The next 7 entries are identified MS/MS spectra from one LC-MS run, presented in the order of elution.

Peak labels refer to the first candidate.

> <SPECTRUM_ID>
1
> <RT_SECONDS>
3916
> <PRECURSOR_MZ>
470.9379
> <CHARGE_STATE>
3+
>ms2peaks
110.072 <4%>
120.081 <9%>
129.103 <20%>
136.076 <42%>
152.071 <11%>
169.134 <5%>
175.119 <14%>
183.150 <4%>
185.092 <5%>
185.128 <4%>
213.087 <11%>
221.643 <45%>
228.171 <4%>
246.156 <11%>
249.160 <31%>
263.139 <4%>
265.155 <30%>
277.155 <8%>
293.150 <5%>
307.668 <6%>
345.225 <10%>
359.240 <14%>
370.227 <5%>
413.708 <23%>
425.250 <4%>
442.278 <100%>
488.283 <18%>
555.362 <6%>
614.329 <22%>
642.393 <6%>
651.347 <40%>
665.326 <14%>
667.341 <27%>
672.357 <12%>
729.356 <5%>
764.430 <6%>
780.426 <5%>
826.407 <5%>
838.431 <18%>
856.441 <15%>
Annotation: 175.119 -> y1 | 221.643 -> y4++ | 228.171 -> b2 | 246.156 -> y2 | 345.225 -> y3 | 370.227 -> y7++ | 425.250 -> y4-NH3 | 442.278 -> y4 | 555.362 -> y5 | 642.393 -> y6 | 672.357 -> b6 | 838.431 -> b8-H2O | 856.441 -> b8
Matches: {"VKISEDPSLPVAR": 0.99}

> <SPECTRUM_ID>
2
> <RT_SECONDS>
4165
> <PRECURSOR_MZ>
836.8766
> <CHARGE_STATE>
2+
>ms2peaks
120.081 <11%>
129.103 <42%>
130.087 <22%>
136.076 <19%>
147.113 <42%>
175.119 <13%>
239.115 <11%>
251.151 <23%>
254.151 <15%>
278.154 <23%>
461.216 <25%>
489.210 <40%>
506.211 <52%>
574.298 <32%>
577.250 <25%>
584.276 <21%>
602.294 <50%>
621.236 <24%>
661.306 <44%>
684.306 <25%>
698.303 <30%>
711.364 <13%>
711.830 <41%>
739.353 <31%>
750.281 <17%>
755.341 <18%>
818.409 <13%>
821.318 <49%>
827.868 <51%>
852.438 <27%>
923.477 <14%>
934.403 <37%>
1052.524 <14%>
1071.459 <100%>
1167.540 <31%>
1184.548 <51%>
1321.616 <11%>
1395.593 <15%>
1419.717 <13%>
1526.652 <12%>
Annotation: 129.103 -> y1-H2O | 130.087 -> y1-NH3 | 136.076 -> Imm-Y | 147.113 -> y1 | 239.115 -> internal TH | 251.151 -> internal HL | 278.154 -> y2 | 461.216 -> a4 | 489.210 -> b4 | 506.211 -> y3 | 574.298 -> a5 | 584.276 -> b10++ | 602.294 -> b5 | 621.236 -> y4 | 661.306 -> y10++ | 698.303 -> b11++ | 711.830 -> y11++ | 739.353 -> b6 | 750.281 -> y5 | 755.341 -> y12++ | 821.318 -> y6 | 827.868 -> p-H2O++ | 852.438 -> b7 | 923.477 -> b8 | 934.403 -> y7 | 1052.524 -> b9 | 1071.459 -> y8 | 1167.540 -> b10 | 1184.548 -> y9 | 1321.616 -> y10 | 1395.593 -> b11 | 1526.652 -> b12
Matches: {"YSTHLHLAEDC[+125.0477]MK": 0.99}

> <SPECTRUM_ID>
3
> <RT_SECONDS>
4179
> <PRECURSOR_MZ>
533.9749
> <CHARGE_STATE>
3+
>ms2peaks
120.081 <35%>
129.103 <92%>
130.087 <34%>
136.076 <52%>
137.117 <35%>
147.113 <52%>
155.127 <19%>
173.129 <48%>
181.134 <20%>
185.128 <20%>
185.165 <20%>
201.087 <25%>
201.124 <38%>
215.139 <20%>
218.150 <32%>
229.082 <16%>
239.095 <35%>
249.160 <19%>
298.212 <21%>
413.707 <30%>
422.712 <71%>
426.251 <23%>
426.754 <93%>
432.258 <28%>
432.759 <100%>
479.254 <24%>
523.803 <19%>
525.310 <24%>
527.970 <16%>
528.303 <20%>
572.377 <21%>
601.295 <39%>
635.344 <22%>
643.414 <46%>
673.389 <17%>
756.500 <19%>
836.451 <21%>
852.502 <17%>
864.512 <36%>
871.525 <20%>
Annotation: 129.103 -> y1-H2O | 130.087 -> y1-NH3 | 147.113 -> y1 | 201.124 -> y2-NH3 | 218.150 -> y2 | 298.212 -> internal LIA | 413.707 -> b7-H2O++ | 422.712 -> b7++ | 479.254 -> b8++ | 527.970 -> p-H2O+++ | 528.303 -> p-NH3+++ | 572.377 -> y5 | 601.295 -> b5 | 635.344 -> b11++ | 643.414 -> y6 | 756.500 -> y7 | 871.525 -> y8
Matches: {"LRESDKDLAQLIAK": 0.99}

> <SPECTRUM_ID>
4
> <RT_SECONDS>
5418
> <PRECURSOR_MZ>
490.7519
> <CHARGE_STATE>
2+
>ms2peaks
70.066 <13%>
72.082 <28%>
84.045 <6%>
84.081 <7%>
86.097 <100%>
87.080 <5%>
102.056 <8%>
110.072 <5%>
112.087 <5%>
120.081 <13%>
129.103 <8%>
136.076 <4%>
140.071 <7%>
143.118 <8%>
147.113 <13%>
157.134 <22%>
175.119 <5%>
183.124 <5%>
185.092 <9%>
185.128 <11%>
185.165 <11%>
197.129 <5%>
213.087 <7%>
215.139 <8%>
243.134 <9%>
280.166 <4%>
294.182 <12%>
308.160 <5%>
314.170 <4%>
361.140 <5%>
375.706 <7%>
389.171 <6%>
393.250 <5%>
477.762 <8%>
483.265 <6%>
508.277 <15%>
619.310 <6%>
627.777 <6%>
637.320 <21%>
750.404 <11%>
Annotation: 72.082 -> Imm-V | 84.045 -> Imm-E-H2O | 84.081 -> Imm-K-NH3 | 86.097 -> Imm-L/I | 102.056 -> a1 | 120.081 -> Imm-F | 129.103 -> y1-H2O | 147.113 -> y1 | 197.129 -> internal TL-H2O | 213.087 -> b2-H2O | 215.139 -> internal TL | 243.134 -> internal LE | 294.182 -> y2 | 375.706 -> y6++ | 393.250 -> y3 | 508.277 -> y4 | 619.310 -> y5-H2O | 637.320 -> y5 | 750.404 -> y6
Matches: {"ETLEDVFK": 0.99}

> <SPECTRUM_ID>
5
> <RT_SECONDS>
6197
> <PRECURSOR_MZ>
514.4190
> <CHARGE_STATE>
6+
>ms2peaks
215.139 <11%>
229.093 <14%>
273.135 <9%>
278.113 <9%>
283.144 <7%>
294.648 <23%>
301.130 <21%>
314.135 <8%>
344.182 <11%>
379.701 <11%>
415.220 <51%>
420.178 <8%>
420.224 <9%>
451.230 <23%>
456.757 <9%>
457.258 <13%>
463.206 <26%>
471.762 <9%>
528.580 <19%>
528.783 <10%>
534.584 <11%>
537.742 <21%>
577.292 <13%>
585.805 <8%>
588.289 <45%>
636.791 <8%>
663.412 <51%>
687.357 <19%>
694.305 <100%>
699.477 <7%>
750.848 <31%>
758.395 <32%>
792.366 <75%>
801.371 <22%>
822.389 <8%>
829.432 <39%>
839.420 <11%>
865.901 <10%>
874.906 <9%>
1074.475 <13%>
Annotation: 215.139 -> internal IT | 229.093 -> internal NN | 273.135 -> a2 | 278.113 -> internal YN | 294.648 -> y4++ | 301.130 -> b2 | 314.135 -> internal DPT | 344.182 -> y5++ | 379.701 -> y6++ | 415.220 -> y7++ | 420.178 -> b3-H2O | 451.230 -> y3 | 463.206 -> b12+++ | 471.762 -> y8++ | 528.783 -> y9++ | 534.584 -> b14+++ | 537.742 -> b9++ | 577.292 -> y10-NH3++ | 585.805 -> y10++ | 588.289 -> y4 | 636.791 -> b11++ | 687.357 -> y5 | 694.305 -> b12++ | 750.848 -> b13++ | 758.395 -> y6 | 792.366 -> b14-H2O++ | 801.371 -> b14++ | 822.389 -> b7 | 829.432 -> y7 | 839.420 -> y14-NH3++ | 865.901 -> b15-H2O++ | 874.906 -> b15++ | 1074.475 -> b9
Matches: {"HYHAAIEHDPTDITFYNNIAAVHFER": 0.99}

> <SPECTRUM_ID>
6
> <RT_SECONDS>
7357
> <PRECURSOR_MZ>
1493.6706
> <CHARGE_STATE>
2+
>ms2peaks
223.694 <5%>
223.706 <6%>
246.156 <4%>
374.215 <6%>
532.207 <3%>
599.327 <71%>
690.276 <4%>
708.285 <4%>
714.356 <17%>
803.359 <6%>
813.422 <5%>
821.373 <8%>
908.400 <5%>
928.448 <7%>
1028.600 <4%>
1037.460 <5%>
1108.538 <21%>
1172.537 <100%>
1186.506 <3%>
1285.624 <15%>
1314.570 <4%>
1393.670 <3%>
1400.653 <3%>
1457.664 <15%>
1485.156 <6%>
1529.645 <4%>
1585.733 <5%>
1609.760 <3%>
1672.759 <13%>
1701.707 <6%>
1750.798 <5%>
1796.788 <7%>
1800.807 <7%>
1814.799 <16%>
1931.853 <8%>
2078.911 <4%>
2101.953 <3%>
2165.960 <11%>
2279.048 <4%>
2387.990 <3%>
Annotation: 246.156 -> y2 | 374.215 -> y3 | 532.207 -> b5-H2O | 599.327 -> y5 | 690.276 -> b7-H2O | 708.285 -> b7 | 714.356 -> y6 | 803.359 -> b8-H2O | 813.422 -> y7 | 821.373 -> b8 | 908.400 -> b9 | 928.448 -> y8 | 1037.460 -> b10-H2O | 1108.538 -> y10-CH4SO | 1172.537 -> y10 | 1186.506 -> b11 | 1285.624 -> y11 | 1314.570 -> b12 | 1393.670 -> y13-CH4SO | 1400.653 -> y12 | 1457.664 -> y13 | 1485.156 -> p-NH3++ | 1529.645 -> b14 | 1585.733 -> y14 | 1672.759 -> y15 | 1701.707 -> b16 | 1750.798 -> b17-CH4SO | 1796.788 -> b17-H2O | 1800.807 -> y16 | 1814.799 -> b17 | 1931.853 -> y17 | 2078.911 -> y18 | 2101.953 -> y19-CH4SO | 2165.960 -> y19 | 2279.048 -> y20 | 2387.990 -> b22
Matches: {"M[+15.9949]ETTASALSFMQSQGDIPM[+15.9949]DVDPQQAR": 0.99}

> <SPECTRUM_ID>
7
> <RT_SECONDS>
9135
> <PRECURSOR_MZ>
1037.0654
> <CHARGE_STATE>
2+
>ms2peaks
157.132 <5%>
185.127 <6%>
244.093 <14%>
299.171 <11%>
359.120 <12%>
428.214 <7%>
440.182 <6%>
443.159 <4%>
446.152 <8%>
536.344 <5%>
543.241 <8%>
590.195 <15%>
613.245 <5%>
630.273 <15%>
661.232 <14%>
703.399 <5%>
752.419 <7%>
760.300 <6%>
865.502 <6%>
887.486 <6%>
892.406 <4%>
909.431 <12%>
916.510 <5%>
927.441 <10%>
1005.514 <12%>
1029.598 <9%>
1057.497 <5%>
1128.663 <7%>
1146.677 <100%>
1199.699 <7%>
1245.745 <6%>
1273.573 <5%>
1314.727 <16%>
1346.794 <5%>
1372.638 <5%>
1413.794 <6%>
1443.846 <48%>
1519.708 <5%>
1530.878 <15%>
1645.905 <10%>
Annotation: 157.132 -> a2 | 185.127 -> b2 | 244.093 -> internal NE | 299.171 -> b3 | 359.120 -> internal NED | 428.214 -> b4 | 446.152 -> internal NEDS | 536.344 -> y4 | 543.241 -> b5 | 613.245 -> b6-NH3 | 630.273 -> b6 | 752.419 -> y6 | 865.502 -> y7 | 909.431 -> b9-H2O | 927.441 -> b9 | 1128.663 -> y10-H2O | 1146.677 -> y10 | 1245.745 -> y11 | 1346.794 -> y12 | 1443.846 -> y13 | 1530.878 -> y14 | 1645.905 -> y15
Matches: {"AINEDSPTVPALLTDYILK": 0.99}

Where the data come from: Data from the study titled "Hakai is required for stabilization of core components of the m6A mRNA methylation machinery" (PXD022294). Organism(s): Drosophila melanogaster. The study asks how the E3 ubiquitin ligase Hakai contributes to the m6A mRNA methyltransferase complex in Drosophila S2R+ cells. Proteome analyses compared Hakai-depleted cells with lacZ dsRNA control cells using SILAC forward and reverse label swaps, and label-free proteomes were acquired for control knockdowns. Sample conditions: strain: S2R+; material: cells; silac mix: Hakai knockdown (heavy) vs lacZ control knockdown (light), forward. Cleavage enzyme: trypsin. Tandem mass spectra were obtained on Q Exactive Plus by means of HCD fragmentation.